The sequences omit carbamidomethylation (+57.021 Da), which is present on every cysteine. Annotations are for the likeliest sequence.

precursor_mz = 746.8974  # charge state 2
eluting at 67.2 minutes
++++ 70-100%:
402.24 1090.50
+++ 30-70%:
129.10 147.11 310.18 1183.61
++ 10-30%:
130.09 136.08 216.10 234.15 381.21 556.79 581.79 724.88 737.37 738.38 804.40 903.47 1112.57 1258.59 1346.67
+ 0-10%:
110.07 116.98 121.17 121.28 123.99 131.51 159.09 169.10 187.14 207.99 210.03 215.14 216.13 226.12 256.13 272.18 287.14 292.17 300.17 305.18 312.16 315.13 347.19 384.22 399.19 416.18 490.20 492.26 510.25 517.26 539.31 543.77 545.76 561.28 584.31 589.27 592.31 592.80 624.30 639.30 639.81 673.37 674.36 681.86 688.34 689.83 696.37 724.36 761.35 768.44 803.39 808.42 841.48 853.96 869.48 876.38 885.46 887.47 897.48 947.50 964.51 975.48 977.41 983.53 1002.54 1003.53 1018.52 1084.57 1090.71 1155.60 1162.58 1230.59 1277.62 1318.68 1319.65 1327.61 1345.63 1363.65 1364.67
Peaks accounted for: 147.11 = y_1 | 310.18 = y_2 | 381.21 = y_3 | 510.25 = y_4 | 624.30 = y_5 | 808.42 = y_7 | 964.51 = y_8 | 539.31 = y_9++ | 696.37 = y_12++ | 216.10 = b_2 | 287.14 = b_3 | 416.18 = b_4 | 869.48 = b_8 | 983.53 = b_9 | 492.26 = b_9++ | 1112.57 = b_10 | 556.79 = b_10++ | 1183.61 = b_11 | 592.31 = b_11++ | 1346.67 = b_12 | 129.10 = y_1-H2O | 130.09 = y_1-NH3 | 292.17 = y_2-H2O | 947.50 = y_8-NH3 | 841.48 = a_8 | 1084.57 = a_10 | 1318.68 = a_12 | 738.38 = prec-NH3++ | 315.13 = internal NAE | 136.08 = imm(Y)
Top hit: TNAEIRAINEAYK
Probability: 0.90
Chemical formula: C64H105N19O22; Mass error: +8.1 ppm; Share of listed intensity explained: 41%; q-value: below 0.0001; Observed mass: 1491.780 Da; Order taken from the database: A7-I8
Probably co-isolated: LTDCVVMRDPASK (2+, m/z 746.37): 215.14 = b_2 | 234.15 = y_2 | 305.18 = y_3 | 402.24 = y_4 | 490.20 = b_4 | 517.26 = y_5 | 589.27 = b_5 | 673.37 = y_6 | 688.34 = b_6 | 804.40 = y_7 | 903.47 = y_8 | 975.48 = b_8 | 1002.54 = y_9 | 1090.50 = b_9 | 1162.58 = y_10 | 1258.59 = b_11 | 1345.63 = b_12

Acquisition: The origin of the sample is Mus musculus. The sample: material: primary hepatocytes; genotype: liver-specific Cluh knockout. Digestion was done with trypsin. Run on Q Exactive, fragmented with HCD.